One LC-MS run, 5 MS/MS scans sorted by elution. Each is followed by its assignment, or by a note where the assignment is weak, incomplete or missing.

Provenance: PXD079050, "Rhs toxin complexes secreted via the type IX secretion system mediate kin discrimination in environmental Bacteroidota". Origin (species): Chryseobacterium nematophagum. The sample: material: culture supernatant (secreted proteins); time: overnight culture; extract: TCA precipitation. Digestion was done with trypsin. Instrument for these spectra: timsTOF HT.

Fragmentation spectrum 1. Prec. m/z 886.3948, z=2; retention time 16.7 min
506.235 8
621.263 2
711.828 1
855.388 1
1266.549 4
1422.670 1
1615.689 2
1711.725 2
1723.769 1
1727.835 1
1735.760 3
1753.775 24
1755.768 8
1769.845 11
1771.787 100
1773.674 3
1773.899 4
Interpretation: RSFDN[+0.9840]NRGGGSYGNNR
Confidence in the match: 0.55
Other contenders: none close
Neutral mass: 1770.775 Da
Ion assignments: 1771.787 (p), 506.235 (b4), 1266.549 (y12), 621.263 (b5), 1615.689 (y15)

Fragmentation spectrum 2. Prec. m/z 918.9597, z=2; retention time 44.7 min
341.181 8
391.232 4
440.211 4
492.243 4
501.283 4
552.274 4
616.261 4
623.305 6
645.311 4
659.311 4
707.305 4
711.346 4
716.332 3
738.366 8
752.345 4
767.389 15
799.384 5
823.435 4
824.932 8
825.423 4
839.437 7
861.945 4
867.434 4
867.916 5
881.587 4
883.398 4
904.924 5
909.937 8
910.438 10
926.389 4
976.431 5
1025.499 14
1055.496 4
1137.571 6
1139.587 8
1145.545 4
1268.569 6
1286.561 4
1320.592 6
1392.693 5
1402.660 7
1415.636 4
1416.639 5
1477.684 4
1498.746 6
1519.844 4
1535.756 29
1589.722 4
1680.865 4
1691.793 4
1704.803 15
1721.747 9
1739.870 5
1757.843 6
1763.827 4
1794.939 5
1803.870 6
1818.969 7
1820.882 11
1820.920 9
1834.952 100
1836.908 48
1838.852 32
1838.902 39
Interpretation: STLPQ[+0.9840]VNANNYSGVKFP
Confidence in the match: 0.25
Other contenders: STLPQVN[+0.9840]ANNYSGVKFP (0.20)
Localization is not certain.
Neutral mass: 1835.905 Da
Ion assignments under the best match: 1836.908 (p), 1535.756 (y14), 1704.803 (b16-NH3), 1025.499 (y9), 910.438 (p-NH3 2+), 909.937 (p-H2O 2+), 824.932 (y15 2+), 711.346 (y13-NH3 2+), 391.232 (y3)

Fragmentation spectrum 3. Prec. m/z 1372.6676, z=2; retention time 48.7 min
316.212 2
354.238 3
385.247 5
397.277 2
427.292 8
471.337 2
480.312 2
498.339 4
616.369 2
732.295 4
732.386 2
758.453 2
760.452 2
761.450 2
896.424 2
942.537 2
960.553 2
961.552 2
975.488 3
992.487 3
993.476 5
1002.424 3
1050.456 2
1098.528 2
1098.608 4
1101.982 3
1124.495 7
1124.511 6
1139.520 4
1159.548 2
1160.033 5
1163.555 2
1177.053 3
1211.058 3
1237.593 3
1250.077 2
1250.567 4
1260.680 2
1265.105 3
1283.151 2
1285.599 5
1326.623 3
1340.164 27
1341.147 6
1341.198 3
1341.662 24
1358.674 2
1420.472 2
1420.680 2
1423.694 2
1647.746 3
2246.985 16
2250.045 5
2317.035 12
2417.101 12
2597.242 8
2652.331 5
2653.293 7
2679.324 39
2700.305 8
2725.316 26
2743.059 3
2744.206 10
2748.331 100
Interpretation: TLIVAPYTTHC[+57.0215]YSPFPTQ[+0.9840]C[+57.0215]LM[+15.9949]VK
Confidence in the match: 0.25
Other contenders: none close
Neutral mass: 2743.321 Da
Ion assignments: 2246.985 (y18), 2417.101 (y20), 427.292 (b4), 993.476 (y8), 975.488 (b17 2+), 1237.593 (y10), 1647.746 (y13), 758.453 (b7), 942.537 (b9-H2O), 896.424 (y7), 1423.694 (y12-CH4SO), 480.312 (b5-H2O), 961.552 (b9 isotope), 1420.680 (b12), 1250.077 (b21 2+), 960.553 (b9)

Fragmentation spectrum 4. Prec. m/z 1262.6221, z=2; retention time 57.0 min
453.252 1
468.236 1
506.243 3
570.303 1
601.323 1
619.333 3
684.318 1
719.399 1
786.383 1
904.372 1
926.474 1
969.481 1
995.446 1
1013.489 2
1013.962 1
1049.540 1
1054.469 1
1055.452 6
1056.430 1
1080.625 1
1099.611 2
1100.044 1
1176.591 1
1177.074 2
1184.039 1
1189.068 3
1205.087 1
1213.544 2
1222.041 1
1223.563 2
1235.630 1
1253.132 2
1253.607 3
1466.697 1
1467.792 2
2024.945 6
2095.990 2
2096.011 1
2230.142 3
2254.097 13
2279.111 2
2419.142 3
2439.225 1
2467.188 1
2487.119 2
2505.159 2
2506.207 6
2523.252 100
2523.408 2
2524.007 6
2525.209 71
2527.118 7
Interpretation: NGVPVTDFLDAEQQ[+0.9840]QYVIEETK
Confidence in the match: 0.20
Other contenders: NGVPVTDFLDAEQ[+0.9840]QQYVIEETK (0.15); NGVPVTDFLDAEQQQ[+0.9840]YVIEETK (0.15)
Localization is not certain.
Neutral mass: 2523.230 Da
Ion assignments under the best match: 2254.097 (y19), 1253.607 (p-H2O 2+), 619.333 (y5), 506.243 (y4), 1177.074 (y20 2+), 1466.697 (y12), 601.323 (y5-H2O), 926.474 (b9-NH3)

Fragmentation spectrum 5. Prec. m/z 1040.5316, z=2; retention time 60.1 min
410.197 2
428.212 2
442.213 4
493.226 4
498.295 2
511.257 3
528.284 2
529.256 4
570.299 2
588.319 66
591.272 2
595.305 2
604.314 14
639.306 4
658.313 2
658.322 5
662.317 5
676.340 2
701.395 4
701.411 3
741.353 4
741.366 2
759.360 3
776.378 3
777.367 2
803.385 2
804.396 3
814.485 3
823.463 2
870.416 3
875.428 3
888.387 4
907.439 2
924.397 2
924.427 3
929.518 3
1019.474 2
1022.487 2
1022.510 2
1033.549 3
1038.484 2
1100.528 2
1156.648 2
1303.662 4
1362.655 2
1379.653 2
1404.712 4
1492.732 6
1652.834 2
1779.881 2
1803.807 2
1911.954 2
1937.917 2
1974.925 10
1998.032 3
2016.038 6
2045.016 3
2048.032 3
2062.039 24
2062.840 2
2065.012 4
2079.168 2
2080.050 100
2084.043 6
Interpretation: Q[+0.9840]GLQTFTM[+15.9949]INDLIPNMVK
Confidence in the match: 0.80
Other contenders: QGLQ[+0.9840]TFTM[+15.9949]INDLIPNMVK (0.15)
Localization is not certain.
Neutral mass: 2079.049 Da
Ion assignments under the best match: 2080.050 (p), 588.319 (y5), 1492.732 (b13), 658.322 (b6-H2O), 701.395 (y6), 1404.712 (y12), 1303.662 (y11), 442.213 (PNMV internal), 529.256 (b5), 929.518 (y8), 814.485 (y7), 924.427 (b8), 759.360 (b7-H2O), 511.257 (b5-H2O), 676.340 (b6), 1019.474 (b9-H2O), 777.367 (b7), 1379.653 (b12), 570.299 (y10-NH3 2+), 428.212 (b4), 1156.648 (y10), 410.197 (b4-H2O), 1652.834 (y14)